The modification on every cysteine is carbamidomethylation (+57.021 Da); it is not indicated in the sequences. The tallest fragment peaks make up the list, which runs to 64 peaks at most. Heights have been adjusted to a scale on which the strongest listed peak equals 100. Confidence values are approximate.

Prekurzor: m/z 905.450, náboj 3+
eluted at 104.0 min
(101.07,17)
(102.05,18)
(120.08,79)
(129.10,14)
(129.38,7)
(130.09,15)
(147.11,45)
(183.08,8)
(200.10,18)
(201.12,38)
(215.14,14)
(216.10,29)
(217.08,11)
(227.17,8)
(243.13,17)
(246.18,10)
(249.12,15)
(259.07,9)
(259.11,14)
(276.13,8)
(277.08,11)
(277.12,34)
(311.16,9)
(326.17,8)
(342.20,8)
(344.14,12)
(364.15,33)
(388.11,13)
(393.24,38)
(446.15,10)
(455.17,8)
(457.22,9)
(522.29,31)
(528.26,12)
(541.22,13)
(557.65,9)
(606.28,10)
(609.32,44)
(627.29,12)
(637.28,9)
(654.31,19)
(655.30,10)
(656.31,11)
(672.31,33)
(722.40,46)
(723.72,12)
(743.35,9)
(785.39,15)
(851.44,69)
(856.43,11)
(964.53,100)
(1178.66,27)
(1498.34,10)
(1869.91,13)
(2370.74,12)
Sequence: LSQDDLLAQFEEM(+15.99)TLIELSEFVK
Match confidence: 0.99
Other possibilities: none in contention
Mods: oxidation on M13 | Chemical formula: C121H192N26O42S | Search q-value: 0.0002 | Protein match: Large ribosomal subunit protein bL12 (rplL, P41102) | Residues: 4-26 | Species: Streptomyces coelicolor | Stretches of unproven order: L1-S2, Q3-L6, Q9-M13, T14-L15
Peak annotations: 964.53 -> y8 | 120.08 -> immonium F | 851.44 -> y7 | 722.40 -> y6 | 147.11 -> y1 | 609.32 -> y5 | 393.24 -> y3 | 201.12 -> b2 | 277.12 -> FE internal | 364.15 -> SEF internal | 672.31 -> b6 | 522.29 -> y4 | 216.10 -> SQ internal | 1178.66 -> y10 | 654.31 -> b6-H2O | 102.05 -> immonium E | 200.10 -> AQ internal | 101.07 -> immonium Q | 243.13 -> IE internal | 249.12 -> FE-CO internal | 130.09 -> y1-NH3 | 785.39 -> b7 | 215.14 -> TL internal | 129.10 -> y1-H2O | 259.11 -> FE-H2O internal | 541.22 -> b5-H2O | 344.14 -> DDL internal | 277.08 -> EM(+15.99) internal | 856.43 -> b8 | 217.08 -> SE internal | 446.15 -> SQDD internal | 246.18 -> y2 | 457.22 -> DDLL internal | 259.07 -> EM(+15.99)-H2O internal | 276.13 -> QF internal | 227.17 -> LL internal

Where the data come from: Derived from Streptomyces coelicolor A3(2). The digesting enzyme was trypsin. The mass spectrometer used was Q Exactive, with HCD as the fragmentation method.